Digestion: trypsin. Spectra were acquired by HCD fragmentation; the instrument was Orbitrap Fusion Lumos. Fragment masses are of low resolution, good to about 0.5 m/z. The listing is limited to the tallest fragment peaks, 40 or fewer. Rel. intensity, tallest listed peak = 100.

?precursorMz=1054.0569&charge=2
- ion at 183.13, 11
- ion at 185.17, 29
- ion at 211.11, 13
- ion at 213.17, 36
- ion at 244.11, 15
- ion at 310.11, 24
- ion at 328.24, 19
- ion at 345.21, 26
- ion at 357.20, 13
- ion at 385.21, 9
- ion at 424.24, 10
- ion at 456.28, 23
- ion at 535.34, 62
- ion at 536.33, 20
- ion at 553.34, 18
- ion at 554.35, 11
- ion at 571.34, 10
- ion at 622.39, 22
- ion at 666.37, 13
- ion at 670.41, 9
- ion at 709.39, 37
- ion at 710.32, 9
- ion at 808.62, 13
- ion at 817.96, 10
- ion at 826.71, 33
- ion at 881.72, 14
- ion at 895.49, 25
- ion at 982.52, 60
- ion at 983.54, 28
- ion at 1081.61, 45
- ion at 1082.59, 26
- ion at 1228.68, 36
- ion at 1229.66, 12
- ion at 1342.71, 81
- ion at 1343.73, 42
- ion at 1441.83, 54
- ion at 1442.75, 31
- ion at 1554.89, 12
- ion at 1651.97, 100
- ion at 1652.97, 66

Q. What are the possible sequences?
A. VIDQPIVNFVSSVSSPQYK [near certain, 99%]

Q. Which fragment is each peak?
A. [(185.17, "a2"), (213.17, "b2"), (310.11, "y2 or b3-H2O"), (328.24, "b3"), (456.28, "b4"), (535.34, "y4"), (553.34, "b5"), (622.39, "y5"), (666.37, "b6"), (709.39, "y6"), (710.32, "y6 isotope"), (808.62, "y7"), (826.71, "y15++"), (881.72, "y16-H2O++"), (895.49, "y8"), (982.52, "y9"), (983.54, "y9 isotope"), (1081.61, "y10"), (1082.59, "y10 isotope"), (1228.68, "y11"), (1229.66, "y11 isotope"), (1342.71, "y12"), (1343.73, "y12 isotope"), (1441.83, "y13"), (1442.75, "y13 isotope"), (1554.89, "y14"), (1651.97, "y15"), (1652.97, "y15 isotope")]

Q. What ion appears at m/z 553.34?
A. The peak at m/z 553.34 is assigned to b5, which represents the first 5 residues (VIDQP), charge 1+.

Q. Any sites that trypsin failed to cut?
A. None present.